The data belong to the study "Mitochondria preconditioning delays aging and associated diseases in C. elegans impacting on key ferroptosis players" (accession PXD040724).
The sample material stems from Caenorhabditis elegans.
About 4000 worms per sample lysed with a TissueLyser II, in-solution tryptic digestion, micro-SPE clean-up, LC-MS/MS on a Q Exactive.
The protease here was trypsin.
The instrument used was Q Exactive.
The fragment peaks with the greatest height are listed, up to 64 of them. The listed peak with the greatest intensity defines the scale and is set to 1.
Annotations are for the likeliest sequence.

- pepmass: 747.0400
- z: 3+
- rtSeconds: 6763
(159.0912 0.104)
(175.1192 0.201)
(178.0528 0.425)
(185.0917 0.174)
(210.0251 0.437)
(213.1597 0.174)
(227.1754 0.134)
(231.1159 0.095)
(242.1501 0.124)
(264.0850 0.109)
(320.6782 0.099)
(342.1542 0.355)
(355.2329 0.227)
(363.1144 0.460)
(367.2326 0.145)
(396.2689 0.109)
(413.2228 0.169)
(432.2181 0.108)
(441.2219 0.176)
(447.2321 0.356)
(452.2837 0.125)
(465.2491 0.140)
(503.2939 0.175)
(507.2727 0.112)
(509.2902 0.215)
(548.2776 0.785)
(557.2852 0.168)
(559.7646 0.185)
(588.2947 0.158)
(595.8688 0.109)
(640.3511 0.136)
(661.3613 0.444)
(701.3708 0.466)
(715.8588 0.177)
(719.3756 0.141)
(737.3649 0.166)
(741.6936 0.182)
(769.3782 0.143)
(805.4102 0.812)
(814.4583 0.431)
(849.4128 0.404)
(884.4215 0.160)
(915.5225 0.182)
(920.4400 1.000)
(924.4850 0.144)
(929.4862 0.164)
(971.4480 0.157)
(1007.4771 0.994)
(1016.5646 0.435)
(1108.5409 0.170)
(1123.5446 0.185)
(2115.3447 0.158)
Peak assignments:
ion	m/z
y1	175.1192
y4	447.2321
y5	548.2776
y6	661.3613
y8	805.4102
y9	920.4400
y10	1007.4771
y11	1108.5409
b3	342.1542
b4	441.2219
b5	588.2947
b6	701.3708
b7	814.4583
b8	929.4862
b8²⁺	465.2491
b10-H2O²⁺	557.2852
b14-H2O²⁺	737.3649
int LL	227.1754
Plausible peptides:
- FGHVFLLDTTTSN[Deamidated]GSLTGQSR (prob. 0.99)
Mods: deamidation on N13; Theoretical neutral mass: 2238.0917 Da; Mass error: +2.9 ppm; Intensity explained: 52%; Cleavages seen: 14 of 20; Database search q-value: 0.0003; Source protein: Anaphase-promoting complex subunit 4-like WD40 domain-containing protein (aipl-1, O17939)